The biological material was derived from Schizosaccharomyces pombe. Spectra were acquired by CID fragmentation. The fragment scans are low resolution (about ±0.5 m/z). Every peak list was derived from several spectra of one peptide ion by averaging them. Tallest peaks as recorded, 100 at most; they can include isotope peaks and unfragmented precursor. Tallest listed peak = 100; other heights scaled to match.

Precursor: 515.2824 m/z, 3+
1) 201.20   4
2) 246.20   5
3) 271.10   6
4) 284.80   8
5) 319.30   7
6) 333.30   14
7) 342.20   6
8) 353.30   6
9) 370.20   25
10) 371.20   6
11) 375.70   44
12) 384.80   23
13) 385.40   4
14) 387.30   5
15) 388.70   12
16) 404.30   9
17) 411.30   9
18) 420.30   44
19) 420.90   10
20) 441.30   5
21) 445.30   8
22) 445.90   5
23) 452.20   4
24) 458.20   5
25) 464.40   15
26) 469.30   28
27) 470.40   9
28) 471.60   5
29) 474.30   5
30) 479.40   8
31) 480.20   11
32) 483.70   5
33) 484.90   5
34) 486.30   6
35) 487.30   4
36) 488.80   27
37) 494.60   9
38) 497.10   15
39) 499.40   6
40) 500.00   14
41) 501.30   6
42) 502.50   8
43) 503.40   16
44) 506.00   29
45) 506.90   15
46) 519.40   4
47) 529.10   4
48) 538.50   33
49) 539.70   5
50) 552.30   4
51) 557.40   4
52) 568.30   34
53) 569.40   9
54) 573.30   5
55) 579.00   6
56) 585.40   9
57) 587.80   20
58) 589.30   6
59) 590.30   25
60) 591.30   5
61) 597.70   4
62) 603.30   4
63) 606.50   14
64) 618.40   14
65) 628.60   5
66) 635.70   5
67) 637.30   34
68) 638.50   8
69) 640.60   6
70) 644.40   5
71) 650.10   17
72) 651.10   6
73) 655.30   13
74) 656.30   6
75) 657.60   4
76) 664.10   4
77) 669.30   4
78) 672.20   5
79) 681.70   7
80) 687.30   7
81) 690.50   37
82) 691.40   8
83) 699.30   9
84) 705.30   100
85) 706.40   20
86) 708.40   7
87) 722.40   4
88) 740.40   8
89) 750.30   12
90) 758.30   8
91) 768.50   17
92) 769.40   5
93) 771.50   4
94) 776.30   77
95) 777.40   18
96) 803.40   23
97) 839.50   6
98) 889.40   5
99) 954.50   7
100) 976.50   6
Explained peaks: 246.20 y2, 271.10 b4, 333.30 y3, 370.20 b5, 371.20 b5 13C, 375.70 b9-H2O^2, 384.80 b9^2, 388.70 y8^2, 404.30 y4, 411.30 b10-H2O^2, 420.30 b10^2, 445.30 y9^2, 469.30 b6, 470.40 b6 13C, 488.80 y10^2, 501.30 y5-H2O, 538.50 y11^2, 568.30 b7, 569.40 b7 13C, 573.30 y6-NH3, 587.80 y12^2, 590.30 y6, 591.30 y6 13C, 606.50 b14^2, 637.30 y13^2, 650.10 b15^2, 655.30 b8, 656.30 b8 13C, 687.30 y7-H2O, 690.50 b16-H2O^2, 699.30 b16^2 or y15-H2O^2, 705.30 y7, 706.40 y7 13C, 708.40 y15^2, 768.50 b9, 769.40 b9 13C, 776.30 y8, 777.40 y8 13C, 839.50 b10, 889.40 y9, 954.50 b11, 976.50 y10
First choice: AGAAVVVSLADADASVK
Reliability: confident
Chemical formula: C66H114N18O24 | Matched intensity: 65% | Order taken from the database: A1-G2, A12-D13, V16-K17